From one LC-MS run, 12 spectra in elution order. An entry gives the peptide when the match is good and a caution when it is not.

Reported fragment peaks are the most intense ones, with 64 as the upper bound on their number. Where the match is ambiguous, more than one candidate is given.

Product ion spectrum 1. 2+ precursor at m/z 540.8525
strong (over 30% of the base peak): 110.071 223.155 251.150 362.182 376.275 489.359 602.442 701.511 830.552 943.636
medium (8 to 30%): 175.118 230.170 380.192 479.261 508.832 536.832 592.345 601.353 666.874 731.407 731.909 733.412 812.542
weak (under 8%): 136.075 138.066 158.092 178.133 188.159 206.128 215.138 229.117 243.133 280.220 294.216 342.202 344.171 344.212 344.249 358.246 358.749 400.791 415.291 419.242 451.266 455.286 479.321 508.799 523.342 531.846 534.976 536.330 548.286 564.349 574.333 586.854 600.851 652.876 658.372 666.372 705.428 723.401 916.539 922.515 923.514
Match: HLEVLIK(tmt)
Confidence in the match: confident
Error: -0.1 ppm; Matched intensity: 78%; Bonds covered: 6 of 6; Residues the ladder does not order: none
Ion assignments:
110.071 Imm-H
215.138 int(LE-CO)
223.155 a2
229.117 int(EV)
230.170 cleaved tag
243.133 int(LE)
251.150 b2
342.202 int(LEV)
344.212 b6-H2O^2+
362.182 b3-H2O
376.275 y1
380.192 b3
451.266 a4
455.286 int(LEVL)
479.261 b4
489.359 y2
531.846 p-H2O^2+
564.349 a5
574.333 b5-H2O
592.345 b5
602.442 y3
701.511 y4
705.428 b6
812.542 y5-H2O
830.552 y5
943.636 y6

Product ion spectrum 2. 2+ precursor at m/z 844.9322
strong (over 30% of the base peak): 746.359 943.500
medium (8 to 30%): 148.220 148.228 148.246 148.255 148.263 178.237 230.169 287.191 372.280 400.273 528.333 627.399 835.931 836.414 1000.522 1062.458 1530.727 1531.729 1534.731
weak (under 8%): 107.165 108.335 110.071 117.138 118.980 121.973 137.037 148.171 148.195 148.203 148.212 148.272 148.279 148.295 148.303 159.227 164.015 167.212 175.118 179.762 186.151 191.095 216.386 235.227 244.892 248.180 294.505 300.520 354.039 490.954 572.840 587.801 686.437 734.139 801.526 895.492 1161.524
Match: (tmt)-GLQVSNN(deam)GPC(cam)LGSR
Confidence in the match: confident
Error: -1.0 ppm; Matched intensity: 49%; Bonds covered: 7 of 13; Residues the ladder does not order: S5-N7, P9-S13
Ion assignments:
175.118 y1
230.169 cleaved tag
287.191 b1
372.280 a2
400.273 b2
528.333 b3
627.399 b4
746.359 y7
835.931 p-H2O^2+
836.414 p-NH3^2+
943.500 b7
1000.522 b8
1062.458 y10
1161.524 y11

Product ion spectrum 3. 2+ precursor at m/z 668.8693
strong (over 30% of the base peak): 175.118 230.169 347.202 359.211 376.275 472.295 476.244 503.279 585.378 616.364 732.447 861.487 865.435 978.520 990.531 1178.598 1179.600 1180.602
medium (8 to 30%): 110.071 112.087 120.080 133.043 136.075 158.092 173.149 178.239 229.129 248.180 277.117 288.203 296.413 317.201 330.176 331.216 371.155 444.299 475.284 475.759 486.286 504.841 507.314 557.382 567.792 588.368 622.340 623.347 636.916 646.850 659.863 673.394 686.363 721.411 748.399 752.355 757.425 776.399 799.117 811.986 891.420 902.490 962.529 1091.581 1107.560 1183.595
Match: (tmt)-ELIFQ(deam)ETAR
Confidence in the match: confident
Error: +0.2 ppm; Matched intensity: 52%; Bonds covered: 8 of 8; Residues the ladder does not order: none
Ion assignments:
112.087 Imm-R-NH3
120.080 Imm-F
158.092 y1-NH3
175.118 y1
229.129 y2-NH3
230.169 cleaved tag
277.117 int(FQ(deam))
330.176 y3-NH3
331.216 a1
347.202 y3
359.211 b1
444.299 a2
472.295 b2
476.244 y4
557.382 a3
585.378 b3
659.863 p-H2O^2+
732.447 b4
752.355 y6
861.487 b5
865.435 y7
962.529 a6
978.520 y8
990.531 b6
1091.581 b7

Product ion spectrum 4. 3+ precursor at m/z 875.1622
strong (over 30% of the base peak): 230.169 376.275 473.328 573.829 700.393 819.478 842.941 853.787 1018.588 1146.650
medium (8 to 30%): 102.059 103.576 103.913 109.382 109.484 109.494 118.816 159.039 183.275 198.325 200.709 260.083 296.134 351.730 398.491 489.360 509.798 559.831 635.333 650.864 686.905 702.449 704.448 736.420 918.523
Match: (tmt)-K(tmt)DSSAAQPGVAFSVDNTIK(tmt) selected as M+1
Confidence in the match: confident
Matched intensity: 51%; Bonds covered: 9 of 18; Residues the ladder does not order: K1-D2, S3-A6, P8-G9, A11-V14, N16-T17
Ion assignments:
230.169 cleaved tag
351.730 b2^2+
376.275 y1
489.360 y2
509.798 b6^2+
573.829 b7^2+
650.864 b9^2+
700.393 b10^2+
702.449 b2
704.448 y4
819.478 y5
1018.588 b6
1146.650 b7

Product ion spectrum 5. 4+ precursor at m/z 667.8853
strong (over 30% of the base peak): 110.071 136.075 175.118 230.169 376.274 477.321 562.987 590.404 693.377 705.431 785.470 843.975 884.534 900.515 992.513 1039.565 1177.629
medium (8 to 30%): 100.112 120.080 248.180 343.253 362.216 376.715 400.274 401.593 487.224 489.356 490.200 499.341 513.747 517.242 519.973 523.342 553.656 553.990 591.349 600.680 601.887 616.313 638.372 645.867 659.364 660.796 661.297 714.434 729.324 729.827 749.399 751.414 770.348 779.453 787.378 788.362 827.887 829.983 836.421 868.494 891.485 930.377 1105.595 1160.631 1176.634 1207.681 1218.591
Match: (tmt)-K(tmt)EK(tmt)EPEEELYDLTK(tmt) selected as M+1
Confidence in the match: confident
Matched intensity: 47%; Bonds covered: 8 of 13; Residues the ladder does not order: K1-E4, P5-E7
Ion assignments:
136.075 Imm-Y
230.169 cleaved tag
376.274 y1
401.593 b4^3+
477.321 y2
519.973 b7^3+
562.987 b8^3+
590.404 y3
600.680 b9^3+
601.887 b4^2+
693.377 b11^3+
705.431 y4
779.453 b7^2+
843.975 b8^2+
868.494 y5
900.515 b9^2+
1039.565 b11^2+

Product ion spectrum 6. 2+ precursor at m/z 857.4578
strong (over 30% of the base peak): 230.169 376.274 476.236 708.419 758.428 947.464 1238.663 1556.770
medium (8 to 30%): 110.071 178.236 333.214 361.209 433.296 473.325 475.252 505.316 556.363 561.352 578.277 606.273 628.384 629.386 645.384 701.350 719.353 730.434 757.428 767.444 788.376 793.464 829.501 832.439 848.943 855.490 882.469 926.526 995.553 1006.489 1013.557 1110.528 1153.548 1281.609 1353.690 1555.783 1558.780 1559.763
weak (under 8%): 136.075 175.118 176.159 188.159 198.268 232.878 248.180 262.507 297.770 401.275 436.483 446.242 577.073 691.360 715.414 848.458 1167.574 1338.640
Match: (tmt)-MN(deam)PQSAFFQGK(tmt)
Confidence in the match: confident
Error: +2.8 ppm; Matched intensity: 47%; Bonds covered: 9 of 10; Residues the ladder does not order: P3-Q4
Ion assignments:
230.169 cleaved tag
333.214 a1
361.209 b1
376.274 y1
433.296 y2
476.236 b2
561.352 y3
701.350 b4
708.419 y4
788.376 b5
848.458 p-H2O^2+
848.943 p-NH3^2+
855.490 y5
926.526 y6
995.553 y7-H2O
1006.489 b7
1013.557 y7
1153.548 b8
1238.663 y9
1281.609 b9
1338.640 b10
1353.690 y10

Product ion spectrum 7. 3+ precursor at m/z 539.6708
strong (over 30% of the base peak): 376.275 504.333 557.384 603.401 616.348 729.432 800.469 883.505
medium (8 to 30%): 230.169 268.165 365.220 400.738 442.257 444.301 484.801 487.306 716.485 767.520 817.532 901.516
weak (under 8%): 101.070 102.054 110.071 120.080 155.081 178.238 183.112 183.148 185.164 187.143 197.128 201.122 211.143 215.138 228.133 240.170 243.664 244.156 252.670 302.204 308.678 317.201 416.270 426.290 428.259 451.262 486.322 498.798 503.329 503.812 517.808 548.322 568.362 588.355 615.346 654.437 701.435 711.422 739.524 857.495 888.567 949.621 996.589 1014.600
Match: ETEK(tmt)IAIVQK(tmt)
Confidence in the match: tentative
Ion assignments:
101.070 Imm-Q
102.054 a1
228.133 int(VQ)
230.169 cleaved tag
244.156 y2-NH3^2+
252.670 y2^2+
302.204 y3^2+
376.275 y1
442.257 b6-H2O^2+
451.262 b6^2+
486.322 y2-H2O
487.306 y2-NH3
498.798 b7-H2O^2+
504.333 y2
588.355 int(TEK(tmt))
603.401 y3
701.435 int(TEK(tmt)I)
716.485 y4
883.505 b6-H2O
901.516 b6
996.589 b7-H2O
1014.600 b7

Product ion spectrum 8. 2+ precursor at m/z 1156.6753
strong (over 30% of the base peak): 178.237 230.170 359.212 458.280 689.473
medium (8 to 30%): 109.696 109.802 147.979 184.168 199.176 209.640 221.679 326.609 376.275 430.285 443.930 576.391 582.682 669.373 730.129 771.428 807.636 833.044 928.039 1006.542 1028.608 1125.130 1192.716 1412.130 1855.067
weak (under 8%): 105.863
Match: (tmt)-EVPNTVHLFQLDITVK(tmt) selected as M+1
Confidence in the match: confident
Matched intensity: 48%; Bonds covered: 8 of 15; Residues the ladder does not order: P3-N4, T5-H7, F9-D12, T14-V15
Ion assignments:
230.170 cleaved tag
359.212 b1
376.275 y1
430.285 a2
458.280 b2
576.391 y3
669.373 b4
689.473 y4
1006.542 b7
1028.608 y7-NH3
1192.716 y8

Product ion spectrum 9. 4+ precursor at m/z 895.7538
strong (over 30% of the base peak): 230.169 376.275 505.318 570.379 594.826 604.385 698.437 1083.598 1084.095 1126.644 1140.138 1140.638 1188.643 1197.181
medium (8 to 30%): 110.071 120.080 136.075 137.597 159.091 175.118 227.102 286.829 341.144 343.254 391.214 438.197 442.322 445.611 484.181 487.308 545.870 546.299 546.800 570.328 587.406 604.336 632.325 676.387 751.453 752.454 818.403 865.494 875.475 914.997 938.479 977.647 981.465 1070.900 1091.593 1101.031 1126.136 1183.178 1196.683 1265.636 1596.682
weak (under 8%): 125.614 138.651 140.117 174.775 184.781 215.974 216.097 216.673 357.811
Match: (tmt)-LVQQPQN(deam)ASTFINRPALGILPPENFVEK(tmt)
Confidence in the match: tentative
Also possible: (tmt)-LVQQPQNASTFIN(deam)RPALGILPPENFVEK(tmt) (tentative)
These differ only in where the modification sits.
Ion assignments (first sequence):
120.080 Imm-F
227.102 int(PE)
230.169 cleaved tag
341.144 int(PQN(deam))
343.254 b1
376.275 y1
438.197 int(PPEN)
442.322 b2
487.308 y2-H2O
505.318 y2
546.299 y7^2+
570.379 b3
594.826 y8^2+
604.385 y3
698.437 b4
751.453 y4
865.494 y5
1083.598 b18^2+
1084.095 b18^2+ iso1
1091.593 y7
1140.138 b19^2+
1140.638 b19^2+ iso1
1188.643 y8
1196.683 b20^2+
1197.181 b20^2+ iso1

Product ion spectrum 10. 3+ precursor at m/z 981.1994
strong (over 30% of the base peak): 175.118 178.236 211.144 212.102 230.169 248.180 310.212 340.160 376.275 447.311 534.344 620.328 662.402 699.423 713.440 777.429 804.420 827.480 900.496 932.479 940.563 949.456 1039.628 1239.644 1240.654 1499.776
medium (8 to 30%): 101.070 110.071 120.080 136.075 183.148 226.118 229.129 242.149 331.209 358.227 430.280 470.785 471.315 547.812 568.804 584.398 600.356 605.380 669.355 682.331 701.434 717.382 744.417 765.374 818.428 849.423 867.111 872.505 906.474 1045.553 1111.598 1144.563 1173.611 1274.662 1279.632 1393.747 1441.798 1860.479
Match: (tmt)-QLIDSNPNQPLVILEMEN(deam)GASAK(tmt) selected as M+1
Confidence in the match: fairly confident
Matched intensity: 40%; Bonds covered: 15 of 22; Residues the ladder does not order: S5-N6, P7-N8, P10-I13, L14-M16
Ion assignments:
101.070 Imm-Q
230.169 cleaved tag
310.212 int(PLV)
340.160 int(PNQ)
358.227 b1
376.275 y1
447.311 y2
471.315 b2
534.344 y3
584.398 b3
605.380 y4
662.402 y5
699.423 b4
777.429 y6
872.505 a6
900.496 b6
906.474 y7
1111.598 b8
1239.644 b9
1240.654 b9 iso1
1279.632 y10

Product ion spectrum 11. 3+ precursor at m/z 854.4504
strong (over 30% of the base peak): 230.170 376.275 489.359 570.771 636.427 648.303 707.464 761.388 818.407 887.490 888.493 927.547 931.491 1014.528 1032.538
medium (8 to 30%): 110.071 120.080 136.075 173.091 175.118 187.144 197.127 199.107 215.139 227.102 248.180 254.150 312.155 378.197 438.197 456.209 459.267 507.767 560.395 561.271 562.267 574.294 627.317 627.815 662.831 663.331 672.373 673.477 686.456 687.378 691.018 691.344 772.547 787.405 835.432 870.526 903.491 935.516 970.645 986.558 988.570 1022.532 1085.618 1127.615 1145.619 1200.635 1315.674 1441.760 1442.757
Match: (tmt)-SEDSLGLTITDN(deam)GTGYAFIK(tmt)
Confidence in the match: fairly confident
Error: -0.8 ppm; Matched intensity: 56%; Bonds covered: 16 of 19; Residues the ladder does not order: S1-D3, G13-T14
Ion assignments:
120.080 Imm-F
136.075 Imm-Y
187.144 int(LT-CO)
197.127 int(LT-H2O)
215.139 int(LT)
230.170 cleaved tag
376.275 y1
489.359 y2
561.271 b3
636.427 y3
648.303 b4
707.464 y4
761.388 b5
818.407 b6
870.526 y5
903.491 a7
927.547 y6
931.491 b7
1014.528 b8-H2O
1032.538 b8
1085.618 y8
1127.615 b9-H2O
1145.619 b9
1200.635 y9
1315.674 y10

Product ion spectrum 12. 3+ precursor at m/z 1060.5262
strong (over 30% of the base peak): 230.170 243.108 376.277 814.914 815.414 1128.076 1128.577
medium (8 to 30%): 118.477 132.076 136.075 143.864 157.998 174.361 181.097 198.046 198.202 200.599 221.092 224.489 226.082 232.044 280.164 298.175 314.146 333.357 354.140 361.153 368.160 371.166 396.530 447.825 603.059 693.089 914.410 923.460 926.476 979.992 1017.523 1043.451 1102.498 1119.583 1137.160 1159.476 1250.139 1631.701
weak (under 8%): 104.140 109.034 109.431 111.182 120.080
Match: NQAGYFMLPTVITDIK(tmt)DESC(cam)C(cam)MK(tmt)
Confidence in the match: fairly confident
Error: -0.3 ppm; Matched intensity: 62%; Bonds covered: 9 of 22; Residues the ladder does not order: N1-Q2, Y5-F6, M7-L8, P9-D14, I15-D17, S19-M22
Ion assignments:
120.080 Imm-F
136.075 Imm-Y
226.082 b2-NH3
230.170 cleaved tag
243.108 b2
280.164 int(PTV-H2O)
298.175 int(PTV)
314.146 b3
354.140 b4-NH3
368.160 int(GYF)
371.166 b4
376.277 y1
814.914 y9^2+
815.414 y9^2+ iso1
914.410 y5
1043.451 y6
1128.076 y15^2+
1128.577 y15^2+ iso1
1250.139 y17^2+

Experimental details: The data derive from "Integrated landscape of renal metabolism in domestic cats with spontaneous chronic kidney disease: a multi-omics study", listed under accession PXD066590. The biological source of the sample is Felis catus. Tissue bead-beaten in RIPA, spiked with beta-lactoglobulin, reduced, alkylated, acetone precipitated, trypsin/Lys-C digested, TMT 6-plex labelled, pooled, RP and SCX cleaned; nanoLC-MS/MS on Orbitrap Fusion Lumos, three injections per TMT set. Conditions of this sample: material: kidney cortex. Proteolysis: trypsin. The instrument was Orbitrap Fusion Lumos.